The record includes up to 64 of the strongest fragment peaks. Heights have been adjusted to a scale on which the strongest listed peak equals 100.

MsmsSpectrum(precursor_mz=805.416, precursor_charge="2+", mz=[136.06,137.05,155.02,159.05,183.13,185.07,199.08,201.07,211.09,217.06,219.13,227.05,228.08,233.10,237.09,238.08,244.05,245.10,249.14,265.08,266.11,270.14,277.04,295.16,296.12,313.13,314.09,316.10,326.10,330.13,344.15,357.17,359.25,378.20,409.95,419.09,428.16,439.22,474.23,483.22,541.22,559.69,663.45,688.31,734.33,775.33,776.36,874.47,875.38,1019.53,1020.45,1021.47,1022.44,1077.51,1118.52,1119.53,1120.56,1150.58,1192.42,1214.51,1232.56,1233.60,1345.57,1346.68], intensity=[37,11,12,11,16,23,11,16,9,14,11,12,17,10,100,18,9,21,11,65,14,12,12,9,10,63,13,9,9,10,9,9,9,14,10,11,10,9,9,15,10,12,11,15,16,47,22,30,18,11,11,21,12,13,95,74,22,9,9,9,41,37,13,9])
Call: TYINPFVSFLDQR[Label:13C(6)15N(4)] (0.70); else TYINPFVSFIDQR[Label:13C(6)15N(4)] (0.30)
Measured neutral mass: 1608.817 Da
Annotated peaks (top candidate):
  237.09 a2
  1118.52 y9
  1119.53 y9 13C
  265.08 b2
  313.13 y2
  775.33 y6
  1232.56 y10
  1233.60 y10 13C
  136.06 imm Y
  874.47 y7
  185.07 y1
  776.36 y6 13C
  1021.47 y8
  875.38 y7 13C
  688.31 y5
  378.20 b3
  1345.57 y11
  559.69 y9^2+
  1022.44 y8 13C
  296.12 y2-NH3
  428.16 y3
  541.22 y4
  1346.68 y11 13C
  474.23 b4-H2O
  295.16 y2-H2O

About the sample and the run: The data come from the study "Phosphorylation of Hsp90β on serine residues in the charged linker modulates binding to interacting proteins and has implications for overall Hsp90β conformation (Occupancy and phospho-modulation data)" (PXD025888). Sample from Homo sapiens. Instrument = Orbitrap Fusion. The fragment scans are low resolution (about ±0.5 m/z).